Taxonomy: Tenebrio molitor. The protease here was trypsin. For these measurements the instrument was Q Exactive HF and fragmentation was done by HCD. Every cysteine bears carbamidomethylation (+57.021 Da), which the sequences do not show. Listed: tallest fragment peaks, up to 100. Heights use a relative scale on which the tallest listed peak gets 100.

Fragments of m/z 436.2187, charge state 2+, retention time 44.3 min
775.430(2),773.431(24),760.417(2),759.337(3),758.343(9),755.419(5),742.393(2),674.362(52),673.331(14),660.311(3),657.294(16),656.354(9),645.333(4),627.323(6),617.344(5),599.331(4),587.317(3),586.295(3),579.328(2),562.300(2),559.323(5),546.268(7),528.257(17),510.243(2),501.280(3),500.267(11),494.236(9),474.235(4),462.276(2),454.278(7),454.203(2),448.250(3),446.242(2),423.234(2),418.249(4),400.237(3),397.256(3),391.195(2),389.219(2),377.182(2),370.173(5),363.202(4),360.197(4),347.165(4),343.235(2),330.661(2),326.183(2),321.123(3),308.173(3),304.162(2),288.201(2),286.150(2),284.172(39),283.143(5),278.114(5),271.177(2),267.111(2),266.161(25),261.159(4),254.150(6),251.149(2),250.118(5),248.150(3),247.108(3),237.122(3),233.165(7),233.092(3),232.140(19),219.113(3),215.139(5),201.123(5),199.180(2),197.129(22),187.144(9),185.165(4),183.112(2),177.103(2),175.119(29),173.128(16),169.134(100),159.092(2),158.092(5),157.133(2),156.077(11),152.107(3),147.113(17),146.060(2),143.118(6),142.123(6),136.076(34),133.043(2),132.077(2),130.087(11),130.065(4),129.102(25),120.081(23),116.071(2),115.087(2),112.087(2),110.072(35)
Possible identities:
* LTYFDGR (prob. 99%)
Modified residues: none
Calculated monoisotopic mass: 870.4236 Da
Precursor mass error: -0.8 ppm
Source protein: glutathione transferase (GEV33_003299, A0A8J6HSE4)
Taxon: Tenebrio molitor
Measured neutral mass: 870.423 Da
Residues whose order the peaks leave open: none
Identified fragments: 112.087 (imm R-NH3), 120.081 (imm F), 136.076 (imm Y), 158.092 (y1-NH3), 175.119 (y1), 187.144 (a2), 197.129 (b2-H2O), 215.139 (b2), 232.140 (y2), 347.165 (y3), 360.197 (b3-H2O), 494.236 (y4), 657.294 (y5), 758.343 (y6)